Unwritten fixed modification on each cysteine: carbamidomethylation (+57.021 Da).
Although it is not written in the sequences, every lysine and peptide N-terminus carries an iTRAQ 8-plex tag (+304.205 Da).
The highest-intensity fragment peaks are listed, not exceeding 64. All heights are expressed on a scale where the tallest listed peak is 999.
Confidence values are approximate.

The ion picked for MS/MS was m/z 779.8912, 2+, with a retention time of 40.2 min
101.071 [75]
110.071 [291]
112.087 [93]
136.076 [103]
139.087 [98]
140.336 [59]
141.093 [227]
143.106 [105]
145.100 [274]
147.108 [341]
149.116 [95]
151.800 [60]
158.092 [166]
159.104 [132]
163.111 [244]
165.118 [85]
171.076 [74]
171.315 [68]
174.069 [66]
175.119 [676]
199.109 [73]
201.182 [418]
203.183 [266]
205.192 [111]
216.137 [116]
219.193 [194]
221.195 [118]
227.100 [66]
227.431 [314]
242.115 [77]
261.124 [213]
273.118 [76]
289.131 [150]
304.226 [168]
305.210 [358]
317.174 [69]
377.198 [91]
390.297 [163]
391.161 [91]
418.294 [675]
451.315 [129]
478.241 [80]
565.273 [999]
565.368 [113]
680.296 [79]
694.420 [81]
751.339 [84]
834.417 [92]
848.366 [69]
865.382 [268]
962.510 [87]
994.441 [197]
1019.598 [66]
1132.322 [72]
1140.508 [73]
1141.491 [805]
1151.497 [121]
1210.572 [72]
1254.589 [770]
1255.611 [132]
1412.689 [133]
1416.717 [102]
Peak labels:
mz,ion
565.273,y5
1141.491,y10
175.119,y1
418.294,b1
305.210,whole tag
865.382,y8
994.441,y9
158.092,y1-NH3
390.297,a1
289.131,y2-NH3
565.368,b2
112.087,imm(R-NH3)
377.198,y3
391.161,int. FEN
751.339,y7
694.420,b3
478.241,y4
680.296,y6
848.366,y8-NH3
Interpretation: IFENADSTAMR (prob. 99%)
Modified residues: only the fixed ones; Chemical formula: C59[13C]7H107N18[15N]O22S; Matched intensity: 45%; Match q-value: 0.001; Species: Capra hircus

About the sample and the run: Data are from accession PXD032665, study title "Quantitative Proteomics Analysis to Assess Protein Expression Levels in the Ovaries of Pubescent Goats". Derived from Capra hircus. The sample: strain: Anhui white goat; material: ovary; itraq mix: prepubertal and pubertal ovaries. Digestion protease: trypsin. MS instrument: Q Exactive HF.